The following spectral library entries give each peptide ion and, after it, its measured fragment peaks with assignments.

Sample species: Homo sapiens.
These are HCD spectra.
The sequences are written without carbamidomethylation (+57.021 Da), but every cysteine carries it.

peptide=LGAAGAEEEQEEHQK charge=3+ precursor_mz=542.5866
101.0713 19 immonium Q
102.0553 32 immonium E
110.0717 41 immonium H
120.0809 100
129.0657 25
129.1024 45 y1-H2O
130.0864 18 y1-NH3
136.0757 18
137.1163 19
143.1181 16 a2
147.1129 20 y1
155.1271 8
171.1125 55 b2
175.1189 8
200.1030 19 internal GAA
203.1177 7
214.0862 85
241.0825 8
242.1500 20 b3
252.1795 19
257.1246 7 internal GAAG
410.1752 16
412.2302 16 y3
469.1802 15
478.7174 30
482.2542 7
510.7169 21
511.2191 23
657.2780 18 y11++
657.7783 21 y11++ 13C
692.8028 30 y12++
726.3204 31
756.8281 15 y14++
757.3300 15 y14++ 13C
772.3046 8
790.3176 36
927.4026 23
1056.4596 8 y8
1185.4834 21
1186.5165 9
Est. probability: 99%

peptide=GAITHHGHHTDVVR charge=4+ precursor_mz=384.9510
110.0722 100 immonium H
129.0666 19 b2
142.1234 11
157.1343 17
167.0935 17 internal HG-CO
175.1198 38 y1
187.1451 12
195.0886 67 internal HG
221.1048 9 internal TH-H2O
222.0882 9
239.1149 46 internal TH
258.0995 13
275.1262 27 internal HH
314.1374 60
332.1470 9 internal HHG
347.1788 9
354.6948 48 y6-H2O++
358.1638 9
363.7001 24 y6++
373.2573 67 y3
392.8653 21
398.8693 10 y10+++
423.2258 14 y7-H2O++
426.5488 20
432.2297 12 y7++
432.5522 11 y11+++
434.2182 9
443.2224 15
451.7345 10 y8-H2O++
460.7402 12 y8++
469.2080 9 internal HHGH
488.2852 36 y4
520.2652 37 y9-H2O++
529.2706 41 y9++
589.3337 61 y5
599.3176 9
708.3820 24 y6-H2O
726.3924 44 y6
863.4521 15 y7
920.4724 21 y8
Est. probability: 99%

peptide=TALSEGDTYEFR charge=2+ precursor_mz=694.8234
101.0711 5
102.0549 4 immonium E
136.0757 3 immonium Y
145.0971 55 a2
157.1335 7 internal AL-CO
158.0925 4 y1-NH3
173.0920 87 b2
173.1282 5 internal LS-CO
175.1189 13 y1
183.1128 5 internal LS-H2O
185.1285 3 internal AL
189.0870 6 internal SE-CO
201.1233 11 internal LS
217.0819 6 internal SE
241.1545 5
274.1034 4 internal SEG
286.1760 11 b3
293.1128 3 internal YE
300.1190 3
305.1612 4 y2-NH3
312.1566 3
322.1871 28 y2
355.1974 5 b4-H2O
373.2071 4 b4
451.2301 8 y3
614.2936 8 y4
667.3062 4
715.3409 50 y5
830.3689 11 y6
859.3944 4
869.3749 2 y7-H2O
887.3904 67 y7
988.4333 3
998.4199 9 y8-H2O
1016.4322 43 y8
1085.4545 10 y9-H2O
1103.4630 100 y9
1113.4519 4
1198.5455 3 y10-H2O
1216.5470 31 y10
Est. probability: 99%